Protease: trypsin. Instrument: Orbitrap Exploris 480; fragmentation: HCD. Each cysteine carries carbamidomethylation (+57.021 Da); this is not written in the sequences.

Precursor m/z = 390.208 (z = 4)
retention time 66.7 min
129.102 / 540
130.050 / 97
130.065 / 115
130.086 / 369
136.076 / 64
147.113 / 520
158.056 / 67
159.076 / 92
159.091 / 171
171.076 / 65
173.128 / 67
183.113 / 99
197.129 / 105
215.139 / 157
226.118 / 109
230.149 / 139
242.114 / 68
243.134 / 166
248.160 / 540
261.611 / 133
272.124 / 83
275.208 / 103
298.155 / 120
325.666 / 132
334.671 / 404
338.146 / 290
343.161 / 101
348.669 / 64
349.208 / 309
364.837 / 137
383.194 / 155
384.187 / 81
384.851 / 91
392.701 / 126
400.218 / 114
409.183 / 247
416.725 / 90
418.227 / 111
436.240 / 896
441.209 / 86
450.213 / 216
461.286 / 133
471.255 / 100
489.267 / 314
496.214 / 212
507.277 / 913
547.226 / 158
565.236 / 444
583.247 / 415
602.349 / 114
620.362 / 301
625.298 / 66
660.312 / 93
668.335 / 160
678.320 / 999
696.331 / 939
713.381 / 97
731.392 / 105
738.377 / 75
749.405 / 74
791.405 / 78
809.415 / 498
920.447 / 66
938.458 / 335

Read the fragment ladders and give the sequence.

The precursor sits at m/z 390.208 with charge 4+, so the neutral mass is 1556.803 Da.

The y series goes from the C-terminus, and its starting value is water plus a proton (19.018):
y1 147.113: +128.095 = K
y2 248.160: +101.047 = T
y3 349.208: +101.048 = T
y4 436.240: +87.032 = S
y5 507.277: +71.037 = A
y6 620.362: +113.085 = L/I
y7 749.405: +129.043 = E
Last y -> MH+ (whole peptide): 808.41 = an unresolved gap

b ladder, read from the N-terminal end, beginning with a proton (1.007):
b 338.146: +337.139 = an unresolved gap
b 409.183: +71.037 = A
b 496.214: +87.031 = S
b 583.247: +87.033 = S
b 696.331: +113.084 = L/I
b 809.415: +113.084 = L/I
b 938.458: +129.043 = E

These steps get as far as [337.139 Da]ASSLLELASTTK, leaving the gaps open. Each L may be isoleucine.

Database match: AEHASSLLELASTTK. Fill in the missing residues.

AEH accounts for the 337.139 gap (calc. 337.139).
Calculated mass 1556.805 Da; observed 1556.803 Da.

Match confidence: very strong, 99%
Peaks accounted for:
b7-H2O+	678.32
b7+	696.33
y5+	507.28
y4+	436.24
y1-H2O+	129.10
y2+	248.16
y1+	147.11
b8+	809.42
b6-H2O+	565.24
b6+	583.25
y1-NH3+	130.09
b9+	938.46
y5-H2O+	489.27
y3+	349.21
y6+	620.36
b3+	338.15
b4+	409.18
b5+	496.21
LE internal	243.13
a7+	668.34
LE-CO internal	215.14
y2-H2O+	230.15
y6-H2O+	602.35
y4-H2O+	418.23
y7-H2O+	731.39
AS internal	159.08
b8-H2O+	791.41
y7+	749.41
b9-H2O+	920.45
b7++	348.67